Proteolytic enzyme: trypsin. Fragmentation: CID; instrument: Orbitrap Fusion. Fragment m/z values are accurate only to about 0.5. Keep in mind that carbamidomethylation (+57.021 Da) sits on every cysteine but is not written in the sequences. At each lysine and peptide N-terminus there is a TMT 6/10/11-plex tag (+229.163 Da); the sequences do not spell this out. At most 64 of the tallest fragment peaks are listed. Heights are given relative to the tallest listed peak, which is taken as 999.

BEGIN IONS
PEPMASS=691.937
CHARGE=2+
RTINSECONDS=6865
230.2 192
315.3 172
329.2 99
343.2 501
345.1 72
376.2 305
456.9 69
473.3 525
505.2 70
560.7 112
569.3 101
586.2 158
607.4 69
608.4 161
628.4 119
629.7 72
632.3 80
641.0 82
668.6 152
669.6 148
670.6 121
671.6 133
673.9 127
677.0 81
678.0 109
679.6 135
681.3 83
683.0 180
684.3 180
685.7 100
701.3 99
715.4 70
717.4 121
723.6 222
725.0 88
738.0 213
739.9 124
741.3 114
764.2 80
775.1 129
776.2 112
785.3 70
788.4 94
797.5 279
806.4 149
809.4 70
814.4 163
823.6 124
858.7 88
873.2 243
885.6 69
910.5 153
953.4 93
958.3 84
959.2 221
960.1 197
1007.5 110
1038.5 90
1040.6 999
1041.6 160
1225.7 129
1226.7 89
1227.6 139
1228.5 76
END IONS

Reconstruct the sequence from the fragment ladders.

The precursor is at m/z 691.937, its charge is 2+, and its neutral mass is 1381.859 Da.

In the y series, reading runs from the C-terminus and begins at water plus a proton (19.018):
y1 376.2: +357.2 = K(+229.16)
y2 473.3: +97.1 = P
y3 586.2: +112.9 = L/I
y4 715.4: +129.2 = E
y5 814.4: +99.0 = V
y7 1040.6: +226.2 = tentatively E + P, or L/I + L/I, order unknown
Interval from the last y ion to the full peptide (MH+): 342.3 = L/I with the terminal +229.16

b ladder from the N-terminus, baseline proton = 1.007:
b1 343.2: +342.2 = L/I with the terminal +229.16
b3 569.3: +226.1 = tentatively E + P, or L/I + L/I, order unknown
b5 797.5: +228.2 = tentatively D + L/I, or E + V, or M + P, or N + N, order unknown
b6 910.5: +113.0 = L/I
b7 1007.5: +97.0 = P
Going from the last b ion to the whole peptide (MH+ minus water): 357.4 = K(+229.16)

The steps fix L{226.1}VELPK, where a mass stands for residues that they leave open. Any L could be I.

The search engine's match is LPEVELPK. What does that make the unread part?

226.1 Da is PE, whose residues add up to 226.095.
Calculated mass 1381.859 Da; observed 1381.859 Da.

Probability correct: 99%
Assignments: 315.3 [a1]; 343.2 [b1]; 376.2 [y1]; 473.3 [y2]; 569.3 [b3]; 586.2 [y3]; 683.0 [precursor-H2O(2+)]; 715.4 [y4]; 797.5 [b5]; 814.4 [y5]; 910.5 [b6]; 1007.5 [b7]; 1040.6 [y7]; 1041.6 [y7 13C]